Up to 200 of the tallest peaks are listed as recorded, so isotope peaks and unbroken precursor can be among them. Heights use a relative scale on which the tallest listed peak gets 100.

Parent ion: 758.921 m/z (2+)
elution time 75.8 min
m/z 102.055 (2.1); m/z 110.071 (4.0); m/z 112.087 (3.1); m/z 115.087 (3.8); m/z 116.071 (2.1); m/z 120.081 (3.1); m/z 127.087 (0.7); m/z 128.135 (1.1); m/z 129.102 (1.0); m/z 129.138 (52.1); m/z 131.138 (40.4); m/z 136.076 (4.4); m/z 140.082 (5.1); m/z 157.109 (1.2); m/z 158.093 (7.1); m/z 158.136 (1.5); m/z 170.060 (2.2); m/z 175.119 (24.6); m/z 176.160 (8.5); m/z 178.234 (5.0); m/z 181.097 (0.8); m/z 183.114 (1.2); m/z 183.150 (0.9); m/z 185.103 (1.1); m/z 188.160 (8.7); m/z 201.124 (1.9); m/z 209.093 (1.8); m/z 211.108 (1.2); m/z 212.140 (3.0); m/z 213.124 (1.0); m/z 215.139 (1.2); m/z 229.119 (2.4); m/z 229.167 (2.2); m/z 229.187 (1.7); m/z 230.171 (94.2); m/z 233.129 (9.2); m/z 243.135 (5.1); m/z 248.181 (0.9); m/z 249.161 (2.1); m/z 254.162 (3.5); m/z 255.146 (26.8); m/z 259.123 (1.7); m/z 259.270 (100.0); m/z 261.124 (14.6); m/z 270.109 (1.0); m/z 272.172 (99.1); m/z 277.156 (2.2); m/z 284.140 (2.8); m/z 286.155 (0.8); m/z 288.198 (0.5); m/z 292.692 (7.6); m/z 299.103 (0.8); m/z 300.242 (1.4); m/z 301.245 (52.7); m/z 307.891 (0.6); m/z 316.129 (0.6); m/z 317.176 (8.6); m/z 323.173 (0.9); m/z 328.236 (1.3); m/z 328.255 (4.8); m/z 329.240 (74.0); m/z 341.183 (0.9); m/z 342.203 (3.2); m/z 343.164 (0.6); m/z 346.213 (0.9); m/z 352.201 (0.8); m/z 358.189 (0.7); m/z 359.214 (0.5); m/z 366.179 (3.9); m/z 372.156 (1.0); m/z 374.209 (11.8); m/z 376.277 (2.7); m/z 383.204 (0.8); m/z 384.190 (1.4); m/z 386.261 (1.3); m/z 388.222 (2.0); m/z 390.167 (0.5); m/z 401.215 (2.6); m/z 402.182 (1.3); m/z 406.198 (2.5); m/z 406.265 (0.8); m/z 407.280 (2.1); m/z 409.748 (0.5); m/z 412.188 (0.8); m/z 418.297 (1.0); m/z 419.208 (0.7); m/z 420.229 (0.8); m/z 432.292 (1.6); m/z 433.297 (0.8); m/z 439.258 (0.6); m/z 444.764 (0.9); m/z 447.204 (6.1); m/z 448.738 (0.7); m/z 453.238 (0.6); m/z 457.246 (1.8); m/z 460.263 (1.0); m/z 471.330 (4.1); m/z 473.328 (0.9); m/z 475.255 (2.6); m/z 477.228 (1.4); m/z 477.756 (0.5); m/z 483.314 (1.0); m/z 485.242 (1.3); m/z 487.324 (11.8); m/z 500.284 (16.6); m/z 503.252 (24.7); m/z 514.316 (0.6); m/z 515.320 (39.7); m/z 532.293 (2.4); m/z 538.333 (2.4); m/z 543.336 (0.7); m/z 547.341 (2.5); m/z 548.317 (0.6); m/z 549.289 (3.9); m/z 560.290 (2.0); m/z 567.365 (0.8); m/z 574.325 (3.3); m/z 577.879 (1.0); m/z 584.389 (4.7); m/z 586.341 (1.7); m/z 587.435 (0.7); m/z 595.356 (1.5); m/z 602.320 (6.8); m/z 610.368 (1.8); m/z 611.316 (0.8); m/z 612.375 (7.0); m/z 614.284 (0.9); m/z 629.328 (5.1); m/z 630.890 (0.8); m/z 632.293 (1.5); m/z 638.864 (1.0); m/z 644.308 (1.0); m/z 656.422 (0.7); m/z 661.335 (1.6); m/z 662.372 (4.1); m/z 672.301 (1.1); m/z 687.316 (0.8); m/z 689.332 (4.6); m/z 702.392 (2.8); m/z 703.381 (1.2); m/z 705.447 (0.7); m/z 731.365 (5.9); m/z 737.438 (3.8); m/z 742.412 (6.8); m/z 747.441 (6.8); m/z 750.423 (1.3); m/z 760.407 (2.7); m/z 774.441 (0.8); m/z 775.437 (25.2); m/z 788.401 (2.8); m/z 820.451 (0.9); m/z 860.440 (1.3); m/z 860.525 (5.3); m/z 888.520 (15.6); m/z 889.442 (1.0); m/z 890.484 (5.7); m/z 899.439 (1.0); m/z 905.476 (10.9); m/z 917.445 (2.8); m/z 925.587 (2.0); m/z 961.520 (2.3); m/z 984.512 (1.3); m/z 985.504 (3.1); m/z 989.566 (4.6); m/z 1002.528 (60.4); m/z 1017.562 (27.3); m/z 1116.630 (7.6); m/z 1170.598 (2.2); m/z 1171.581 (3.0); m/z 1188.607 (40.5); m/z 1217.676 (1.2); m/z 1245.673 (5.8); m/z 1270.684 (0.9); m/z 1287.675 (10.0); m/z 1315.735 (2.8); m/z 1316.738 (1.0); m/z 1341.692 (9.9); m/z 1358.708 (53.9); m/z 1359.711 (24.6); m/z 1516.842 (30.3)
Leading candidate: (tmt)-VWPYLEVEPR
Estimated confidence: 99%
Modifications: a TMT 6/10/11-plex tag on the N-terminus | Formula: C70[13C]4H110N15[15N]O18 | Theoretical neutral mass: 1515.8289 Da | Backbone bonds with an ion: 9 of 9 | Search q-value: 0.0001 | Species: Bacillus subtilis | Measured neutral mass: 1515.827 Da | Order not shown by the fragments: none
Fragment annotation:
ion	m/z
imm. E	102.06
imm. R-NH3	112.09
reporter	128.14
reporter	129.14
reporter	131.14
imm. Y	136.08
y1-H2O	157.11
y1-NH3	158.09
y1	175.12
int. EV-CO	201.12
int. EV-H2O	211.11
int. LE-CO	215.14
int. EV	229.12
tag ion	230.17
int. PY-CO	233.13
int. LE	243.14
int. YL-CO	249.16
y2-H2O	254.16
y2-NH3	255.15
int. PY	261.12
y2	272.17
int. YL	277.16
int. WP	284.14
a1	301.25
b1	329.24
int. LEV	342.20
int. PYL	374.21
y3-H2O	383.20
y3-NH3	384.19
y3	401.22
int. YLE	406.20
int. WPY	447.20
y7++	453.24
a2	487.32
y4	500.28
int. PYLE	503.25
b2	515.32
int. WPYL	560.29
int. PYLEV	602.32
y5-H2O	611.32
b3	612.38
y5	629.33
int. PYLEVE	731.37
y6	742.41
a4	747.44
b4	775.44
a5	860.53
b5	888.52
y7	905.48
y8-H2O	984.51
y8-NH3	985.50
a6	989.57
y8	1002.53
b6	1017.56
b7	1116.63
y9-H2O	1170.60
y9-NH3	1171.58
y9	1188.61
a8	1217.68
b8	1245.67
prec	1516.84

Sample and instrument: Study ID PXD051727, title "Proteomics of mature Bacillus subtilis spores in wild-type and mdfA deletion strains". The specimen is from Bacillus subtilis PY79. Conditions of this sample: strain: PY79; material: mature spores; extract: high pH reversed-phase peptide fraction; fraction: 4. The digest was prepared with trypsin. Measured on Orbitrap Fusion.